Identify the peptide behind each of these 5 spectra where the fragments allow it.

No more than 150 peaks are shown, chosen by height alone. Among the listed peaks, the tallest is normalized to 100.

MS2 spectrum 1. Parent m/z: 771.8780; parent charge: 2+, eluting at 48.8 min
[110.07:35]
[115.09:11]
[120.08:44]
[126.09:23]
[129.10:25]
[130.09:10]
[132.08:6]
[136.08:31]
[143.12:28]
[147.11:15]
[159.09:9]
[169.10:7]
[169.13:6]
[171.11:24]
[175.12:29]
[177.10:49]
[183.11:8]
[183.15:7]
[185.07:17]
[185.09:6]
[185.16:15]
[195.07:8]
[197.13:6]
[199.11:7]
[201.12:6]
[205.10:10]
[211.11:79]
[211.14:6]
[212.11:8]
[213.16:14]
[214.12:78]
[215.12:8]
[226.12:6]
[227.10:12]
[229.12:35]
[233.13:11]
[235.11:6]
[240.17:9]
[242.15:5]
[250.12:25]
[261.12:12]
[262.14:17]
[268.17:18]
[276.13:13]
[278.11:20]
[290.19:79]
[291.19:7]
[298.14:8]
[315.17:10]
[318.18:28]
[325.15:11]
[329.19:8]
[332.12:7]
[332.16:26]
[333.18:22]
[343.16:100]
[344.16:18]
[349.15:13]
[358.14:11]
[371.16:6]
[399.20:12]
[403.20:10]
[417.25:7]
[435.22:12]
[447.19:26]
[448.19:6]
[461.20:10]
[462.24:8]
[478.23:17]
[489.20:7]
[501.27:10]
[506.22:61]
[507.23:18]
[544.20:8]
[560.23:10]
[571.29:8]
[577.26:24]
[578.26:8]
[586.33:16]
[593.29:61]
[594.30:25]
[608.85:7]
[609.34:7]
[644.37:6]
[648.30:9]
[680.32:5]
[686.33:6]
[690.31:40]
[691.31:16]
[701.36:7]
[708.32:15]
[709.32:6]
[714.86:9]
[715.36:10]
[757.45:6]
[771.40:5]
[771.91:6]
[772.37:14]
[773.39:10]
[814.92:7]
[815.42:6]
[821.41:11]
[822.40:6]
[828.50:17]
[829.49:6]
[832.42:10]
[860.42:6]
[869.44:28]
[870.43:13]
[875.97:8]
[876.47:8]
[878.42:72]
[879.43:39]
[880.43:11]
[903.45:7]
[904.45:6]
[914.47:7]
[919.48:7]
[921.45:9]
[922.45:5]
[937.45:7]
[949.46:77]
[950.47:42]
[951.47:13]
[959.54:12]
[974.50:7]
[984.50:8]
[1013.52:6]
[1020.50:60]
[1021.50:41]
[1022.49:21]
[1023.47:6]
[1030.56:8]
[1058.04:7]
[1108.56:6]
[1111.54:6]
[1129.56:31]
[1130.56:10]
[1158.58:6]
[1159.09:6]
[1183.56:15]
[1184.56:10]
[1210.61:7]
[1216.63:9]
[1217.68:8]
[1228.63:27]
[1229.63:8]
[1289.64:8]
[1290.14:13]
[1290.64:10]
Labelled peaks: nothing assigned
Peptide: not identified

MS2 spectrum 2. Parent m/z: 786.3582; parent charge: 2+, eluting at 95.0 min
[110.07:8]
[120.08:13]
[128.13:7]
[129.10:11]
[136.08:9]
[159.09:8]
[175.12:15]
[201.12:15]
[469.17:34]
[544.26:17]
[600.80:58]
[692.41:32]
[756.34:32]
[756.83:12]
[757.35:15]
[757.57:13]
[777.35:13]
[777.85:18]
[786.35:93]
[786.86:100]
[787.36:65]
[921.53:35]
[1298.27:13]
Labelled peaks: nothing assigned
Peptide: no peptide assigned

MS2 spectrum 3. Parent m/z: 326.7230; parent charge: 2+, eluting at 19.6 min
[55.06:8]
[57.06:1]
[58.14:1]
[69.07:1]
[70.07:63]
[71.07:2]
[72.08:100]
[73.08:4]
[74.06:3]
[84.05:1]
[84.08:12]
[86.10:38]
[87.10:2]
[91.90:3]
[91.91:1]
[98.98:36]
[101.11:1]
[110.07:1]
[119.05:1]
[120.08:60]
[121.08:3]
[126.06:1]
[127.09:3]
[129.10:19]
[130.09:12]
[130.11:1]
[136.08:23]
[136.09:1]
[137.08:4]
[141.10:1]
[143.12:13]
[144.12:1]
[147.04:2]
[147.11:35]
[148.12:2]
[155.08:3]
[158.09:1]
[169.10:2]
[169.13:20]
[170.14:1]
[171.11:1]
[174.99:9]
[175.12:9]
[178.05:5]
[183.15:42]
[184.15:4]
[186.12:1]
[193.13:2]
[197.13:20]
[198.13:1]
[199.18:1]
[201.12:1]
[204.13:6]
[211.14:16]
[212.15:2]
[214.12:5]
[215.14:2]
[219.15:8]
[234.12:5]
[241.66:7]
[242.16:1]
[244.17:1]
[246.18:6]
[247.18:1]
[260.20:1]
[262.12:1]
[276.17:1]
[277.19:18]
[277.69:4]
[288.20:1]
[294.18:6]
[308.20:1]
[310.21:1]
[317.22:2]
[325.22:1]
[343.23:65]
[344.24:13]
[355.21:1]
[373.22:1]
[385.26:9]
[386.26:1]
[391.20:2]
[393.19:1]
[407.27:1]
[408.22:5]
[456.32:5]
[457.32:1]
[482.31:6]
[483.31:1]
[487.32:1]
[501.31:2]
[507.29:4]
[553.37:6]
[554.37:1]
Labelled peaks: nothing assigned
Peptide: no peptide assigned

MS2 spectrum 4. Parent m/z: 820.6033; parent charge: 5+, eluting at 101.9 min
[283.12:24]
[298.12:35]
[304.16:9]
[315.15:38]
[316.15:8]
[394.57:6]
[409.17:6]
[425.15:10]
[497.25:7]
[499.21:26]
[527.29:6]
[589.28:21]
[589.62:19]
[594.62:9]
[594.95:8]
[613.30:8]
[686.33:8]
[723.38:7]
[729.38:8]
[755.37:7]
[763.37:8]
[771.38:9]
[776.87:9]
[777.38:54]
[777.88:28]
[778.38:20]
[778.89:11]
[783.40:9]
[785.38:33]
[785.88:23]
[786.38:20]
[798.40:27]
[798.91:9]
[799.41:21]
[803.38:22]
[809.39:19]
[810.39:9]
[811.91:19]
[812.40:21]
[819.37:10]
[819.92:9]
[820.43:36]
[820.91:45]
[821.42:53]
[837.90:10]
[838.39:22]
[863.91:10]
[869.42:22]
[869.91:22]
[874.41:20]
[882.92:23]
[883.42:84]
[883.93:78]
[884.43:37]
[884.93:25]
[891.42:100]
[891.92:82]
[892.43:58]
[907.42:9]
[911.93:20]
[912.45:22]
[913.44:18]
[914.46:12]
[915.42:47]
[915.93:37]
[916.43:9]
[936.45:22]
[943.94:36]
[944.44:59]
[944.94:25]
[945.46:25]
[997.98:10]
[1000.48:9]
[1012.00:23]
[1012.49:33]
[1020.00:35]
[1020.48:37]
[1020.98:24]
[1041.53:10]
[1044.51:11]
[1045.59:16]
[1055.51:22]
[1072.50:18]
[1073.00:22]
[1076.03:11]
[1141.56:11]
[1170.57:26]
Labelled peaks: nothing assigned
Peptide: not identified

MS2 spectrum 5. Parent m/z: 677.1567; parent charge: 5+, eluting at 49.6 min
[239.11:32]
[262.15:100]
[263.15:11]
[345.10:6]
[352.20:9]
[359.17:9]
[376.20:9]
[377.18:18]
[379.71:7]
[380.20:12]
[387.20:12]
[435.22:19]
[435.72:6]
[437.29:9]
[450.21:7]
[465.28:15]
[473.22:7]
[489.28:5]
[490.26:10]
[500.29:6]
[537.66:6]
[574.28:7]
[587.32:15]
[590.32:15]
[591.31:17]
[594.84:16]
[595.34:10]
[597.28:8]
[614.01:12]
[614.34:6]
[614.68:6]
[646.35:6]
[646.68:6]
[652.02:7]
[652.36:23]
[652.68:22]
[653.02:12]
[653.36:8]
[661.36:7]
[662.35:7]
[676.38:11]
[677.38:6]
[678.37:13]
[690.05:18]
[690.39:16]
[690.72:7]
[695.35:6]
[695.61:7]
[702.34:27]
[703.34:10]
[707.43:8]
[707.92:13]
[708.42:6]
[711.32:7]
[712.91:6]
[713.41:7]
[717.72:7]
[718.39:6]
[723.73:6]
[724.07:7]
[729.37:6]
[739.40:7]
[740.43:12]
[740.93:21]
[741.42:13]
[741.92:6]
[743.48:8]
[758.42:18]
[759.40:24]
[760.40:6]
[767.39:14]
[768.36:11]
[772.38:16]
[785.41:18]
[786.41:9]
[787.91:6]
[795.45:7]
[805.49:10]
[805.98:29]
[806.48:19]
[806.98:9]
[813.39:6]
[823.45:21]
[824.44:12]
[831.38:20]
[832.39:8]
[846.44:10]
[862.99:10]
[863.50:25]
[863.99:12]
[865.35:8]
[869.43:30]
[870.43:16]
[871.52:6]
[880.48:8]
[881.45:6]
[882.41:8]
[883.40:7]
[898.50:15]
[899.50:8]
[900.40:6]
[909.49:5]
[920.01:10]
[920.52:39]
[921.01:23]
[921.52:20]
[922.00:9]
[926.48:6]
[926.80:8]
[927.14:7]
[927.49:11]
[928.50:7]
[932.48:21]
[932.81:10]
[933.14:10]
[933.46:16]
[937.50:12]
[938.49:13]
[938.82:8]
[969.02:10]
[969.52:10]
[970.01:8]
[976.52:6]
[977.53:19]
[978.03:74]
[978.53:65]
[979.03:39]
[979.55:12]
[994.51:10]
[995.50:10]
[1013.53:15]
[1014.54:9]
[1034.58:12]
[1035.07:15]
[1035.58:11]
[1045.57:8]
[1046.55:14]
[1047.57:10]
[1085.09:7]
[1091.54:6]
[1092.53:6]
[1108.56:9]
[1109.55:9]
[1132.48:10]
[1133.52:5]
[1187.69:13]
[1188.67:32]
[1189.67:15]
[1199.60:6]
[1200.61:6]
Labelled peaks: nothing assigned
Peptide: no confident match

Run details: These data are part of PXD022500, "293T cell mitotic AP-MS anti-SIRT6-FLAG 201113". Sample species: Homo sapiens. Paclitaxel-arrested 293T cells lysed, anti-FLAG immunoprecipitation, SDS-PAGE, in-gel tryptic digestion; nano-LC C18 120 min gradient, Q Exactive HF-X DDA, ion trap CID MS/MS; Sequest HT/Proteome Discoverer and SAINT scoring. Digest: trypsin. The technique used to fragment the peptides was HCD.